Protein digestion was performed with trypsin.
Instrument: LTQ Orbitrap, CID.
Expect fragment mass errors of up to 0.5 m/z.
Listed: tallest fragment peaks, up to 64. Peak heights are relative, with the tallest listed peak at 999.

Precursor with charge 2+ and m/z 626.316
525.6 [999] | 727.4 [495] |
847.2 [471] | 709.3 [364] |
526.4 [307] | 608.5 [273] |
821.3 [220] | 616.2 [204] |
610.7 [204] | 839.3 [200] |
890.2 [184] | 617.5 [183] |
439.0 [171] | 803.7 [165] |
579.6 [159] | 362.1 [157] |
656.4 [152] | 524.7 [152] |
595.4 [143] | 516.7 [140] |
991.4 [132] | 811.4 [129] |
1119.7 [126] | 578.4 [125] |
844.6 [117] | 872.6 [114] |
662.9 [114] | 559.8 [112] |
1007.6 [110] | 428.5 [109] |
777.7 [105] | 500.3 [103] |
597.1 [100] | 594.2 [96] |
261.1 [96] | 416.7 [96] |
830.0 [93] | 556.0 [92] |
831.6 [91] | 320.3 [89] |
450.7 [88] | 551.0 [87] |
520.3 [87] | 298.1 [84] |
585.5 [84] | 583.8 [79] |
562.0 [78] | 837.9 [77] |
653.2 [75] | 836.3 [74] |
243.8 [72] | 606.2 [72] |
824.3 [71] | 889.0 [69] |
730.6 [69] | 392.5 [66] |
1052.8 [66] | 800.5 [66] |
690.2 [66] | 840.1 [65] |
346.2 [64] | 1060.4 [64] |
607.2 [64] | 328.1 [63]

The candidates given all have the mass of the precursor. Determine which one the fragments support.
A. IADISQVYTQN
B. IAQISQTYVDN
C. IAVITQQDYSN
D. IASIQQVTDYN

Pick A, IADISQVYTQN. Matching the b and y ions to the spectrum gives 9 for A, 1 for B, 1 for C and 1 for D.

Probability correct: 99%
Interpreted peaks: 261.1 y2, 362.1 y3, 500.3 b5, 606.2 y5-H2O, 709.3 b7-H2O, 727.4 b7, 821.3 y7-H2O, 839.3 y7, 840.1 y7 M+1, 991.4 b9, 1119.7 b10